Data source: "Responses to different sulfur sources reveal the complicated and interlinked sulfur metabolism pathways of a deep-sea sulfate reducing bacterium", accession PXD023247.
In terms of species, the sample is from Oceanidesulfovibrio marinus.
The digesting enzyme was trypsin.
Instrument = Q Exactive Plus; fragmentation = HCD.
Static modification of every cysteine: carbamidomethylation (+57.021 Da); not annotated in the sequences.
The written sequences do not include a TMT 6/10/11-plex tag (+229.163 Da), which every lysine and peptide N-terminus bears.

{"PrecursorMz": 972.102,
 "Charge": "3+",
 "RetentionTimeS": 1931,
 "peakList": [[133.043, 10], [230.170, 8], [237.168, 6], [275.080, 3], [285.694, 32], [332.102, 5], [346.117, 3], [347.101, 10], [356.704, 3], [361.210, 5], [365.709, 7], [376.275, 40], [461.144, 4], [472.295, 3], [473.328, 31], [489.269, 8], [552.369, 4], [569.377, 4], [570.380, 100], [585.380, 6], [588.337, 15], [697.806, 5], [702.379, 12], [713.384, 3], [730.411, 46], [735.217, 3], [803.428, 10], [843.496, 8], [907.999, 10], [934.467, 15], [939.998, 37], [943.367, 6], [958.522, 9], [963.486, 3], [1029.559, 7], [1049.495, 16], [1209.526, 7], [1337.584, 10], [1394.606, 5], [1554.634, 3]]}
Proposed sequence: MQVNTMDCQGCGNCADICPPK
Conf.: 0.99
Modified residues: only the fixed ones
Chemical formula: C110[13C]8H194N32[15N]2O39S6
Cleavages seen: 18 of 20
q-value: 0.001
Peak annotations: 376.275 is y1 +K | 473.328 is y2 +P | 237.168 is y2(2+) | 570.380 is y3 +P | 285.694 is y3(2+) | 730.411 is y4 +C | 365.709 is y4(2+) | 843.496 is y5 +I | 958.522 is y6 +D | 1029.559 is y7 +A | 361.210 is b1 +M | 489.269 is b2 +Q | 588.337 is b3 +V | 702.379 is b4 +N | 803.428 is b5 +T | 934.467 is b6 +M | 1049.495 is b7 +D | 1209.526 is b8 +C | 1337.584 is b9 +Q | 1394.606 is b10 +G | 1554.634 is b11 +C | 552.369 is y3-H2O | 713.384 is y4-NH3 | 275.080 is internal-NC | 332.102 is internal-CGN | 346.117 is internal-CQG | 347.101 is internal-CAD | 461.144 is internal-DCQG | 133.043 is immonium C(cam) | 230.170 is intact tag